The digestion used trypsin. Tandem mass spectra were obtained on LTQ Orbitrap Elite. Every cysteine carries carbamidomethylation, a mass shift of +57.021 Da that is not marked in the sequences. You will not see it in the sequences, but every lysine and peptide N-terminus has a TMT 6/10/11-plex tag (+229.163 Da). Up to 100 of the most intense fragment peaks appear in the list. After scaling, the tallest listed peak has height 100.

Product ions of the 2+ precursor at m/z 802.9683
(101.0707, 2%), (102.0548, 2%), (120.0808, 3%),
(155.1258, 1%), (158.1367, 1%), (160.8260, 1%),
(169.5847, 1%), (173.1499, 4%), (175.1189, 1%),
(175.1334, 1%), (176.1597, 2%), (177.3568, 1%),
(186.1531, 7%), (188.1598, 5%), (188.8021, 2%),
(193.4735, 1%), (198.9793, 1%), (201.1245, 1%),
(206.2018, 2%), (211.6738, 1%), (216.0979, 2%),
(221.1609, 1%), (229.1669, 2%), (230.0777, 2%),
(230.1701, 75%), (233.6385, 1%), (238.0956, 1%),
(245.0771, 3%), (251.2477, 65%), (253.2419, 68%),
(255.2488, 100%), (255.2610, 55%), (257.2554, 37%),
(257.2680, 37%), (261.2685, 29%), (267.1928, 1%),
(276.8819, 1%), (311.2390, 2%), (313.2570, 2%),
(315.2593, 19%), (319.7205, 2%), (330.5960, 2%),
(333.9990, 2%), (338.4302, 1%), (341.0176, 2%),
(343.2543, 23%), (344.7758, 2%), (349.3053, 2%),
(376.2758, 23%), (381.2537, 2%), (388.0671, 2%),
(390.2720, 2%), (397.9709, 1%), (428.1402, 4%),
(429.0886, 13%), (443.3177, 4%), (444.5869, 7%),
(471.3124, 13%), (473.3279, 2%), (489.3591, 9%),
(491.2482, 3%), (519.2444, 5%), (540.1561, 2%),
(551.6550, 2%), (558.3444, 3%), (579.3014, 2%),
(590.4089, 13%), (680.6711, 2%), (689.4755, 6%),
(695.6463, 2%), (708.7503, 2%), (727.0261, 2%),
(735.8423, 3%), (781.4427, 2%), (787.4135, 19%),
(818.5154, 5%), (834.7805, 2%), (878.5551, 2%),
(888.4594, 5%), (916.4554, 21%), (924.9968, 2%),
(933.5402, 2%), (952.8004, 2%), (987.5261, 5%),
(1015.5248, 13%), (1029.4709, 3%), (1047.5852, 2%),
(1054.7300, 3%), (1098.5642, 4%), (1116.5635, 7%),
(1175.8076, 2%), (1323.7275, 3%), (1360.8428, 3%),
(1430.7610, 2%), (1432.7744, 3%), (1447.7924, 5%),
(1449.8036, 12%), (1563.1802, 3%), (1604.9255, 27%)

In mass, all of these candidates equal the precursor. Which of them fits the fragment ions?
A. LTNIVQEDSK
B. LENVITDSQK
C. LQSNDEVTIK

C
b and y ions with a match: 4 for A, 2 for B and 14 for C.

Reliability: 99%
Explained peaks:
- 376.2758: y1
- 489.3591: y2
- 590.4089: y3
- 689.4755: y4
- 818.5154: y5
- 933.5402: y6
- 1047.5852: y7
- 343.2543: b1
- 471.3124: b2
- 558.3444: b3
- 787.4135: b5
- 916.4554: b6
- 1015.5248: b7
- 1116.5635: b8
- 1098.5642: b8-H2O
- 315.2593: a1
- 443.3177: a2
- 888.4594: a6
- 987.5261: a7
- 1604.9255: precursor
- 101.0707: imm Q
- 102.0548: imm E
- 230.1701: tag ion